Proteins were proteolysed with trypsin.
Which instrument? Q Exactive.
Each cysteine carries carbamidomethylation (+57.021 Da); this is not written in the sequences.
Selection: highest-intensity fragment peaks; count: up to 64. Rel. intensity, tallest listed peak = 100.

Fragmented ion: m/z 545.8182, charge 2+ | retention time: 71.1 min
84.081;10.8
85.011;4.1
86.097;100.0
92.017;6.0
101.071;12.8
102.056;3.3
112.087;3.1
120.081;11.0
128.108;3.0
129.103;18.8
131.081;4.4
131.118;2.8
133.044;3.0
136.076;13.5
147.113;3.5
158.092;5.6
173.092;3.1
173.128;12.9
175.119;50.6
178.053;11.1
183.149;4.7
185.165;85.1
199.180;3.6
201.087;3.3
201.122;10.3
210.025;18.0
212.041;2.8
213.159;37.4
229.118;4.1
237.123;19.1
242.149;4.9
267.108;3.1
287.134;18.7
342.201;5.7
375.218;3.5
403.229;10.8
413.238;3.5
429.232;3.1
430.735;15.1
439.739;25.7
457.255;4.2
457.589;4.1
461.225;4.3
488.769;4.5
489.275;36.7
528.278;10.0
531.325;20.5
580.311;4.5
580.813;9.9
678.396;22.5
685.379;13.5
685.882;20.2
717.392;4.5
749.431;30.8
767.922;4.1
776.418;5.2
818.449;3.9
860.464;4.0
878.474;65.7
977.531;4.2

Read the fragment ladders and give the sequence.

Neutral precursor mass: 1089.622 Da, from m/z 545.8182 at charge 2+.

In the y series, reading runs from the C-terminus and begins at water plus a proton (19.018):
y1 175.119: +156.101 = R
y3 403.229: +228.110 = possibly D + L/I, or E + V, or M + P
y4 531.325: +128.096 = K
y5 678.396: +147.071 = F
y6 749.431: +71.035 = A
y7 878.474: +129.043 = E
y8 977.531: +99.057 = V
From: last y ion; to: whole peptide (MH+); difference: 113.10 = L/I

b series read N-terminus first; origin at a proton (1.007):
b2 213.159: +212.152 = possibly L/I + V
b3 342.201: +129.042 = E
b4 413.238: +71.037 = A

That gives LVEAFK(228.110 Da)R; these steps do not settle the rest. Mass does not tell L from I, so L stands for either.

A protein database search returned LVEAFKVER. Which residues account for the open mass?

VE accounts for the 228.110 gap (calc. 228.111).
Peptide mass: 1089.618 Da (calculated).

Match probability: 0.99
Fragment annotation: K-NH3 immonium (84.08), L/I immonium (86.10), E immonium (102.06), R-NH3 immonium (112.09), F immonium (120.08), y1-NH3 (158.09), internal EA-CO (173.09), y1 (175.12), a2 (185.17), internal EA (201.09), internal VE-CO (201.12), b2 (213.16), internal VE (229.12), y2-NH3 (287.13), b3 (342.20), y6(2+) (375.22), y3 (403.23), b4 (413.24), y7-H2O(2+) (430.74), y7(2+) (439.74), y8(2+) (489.28), y4 (531.33), y5 (678.40), y6 (749.43), y7-H2O (860.46), y7 (878.47), y8 (977.53)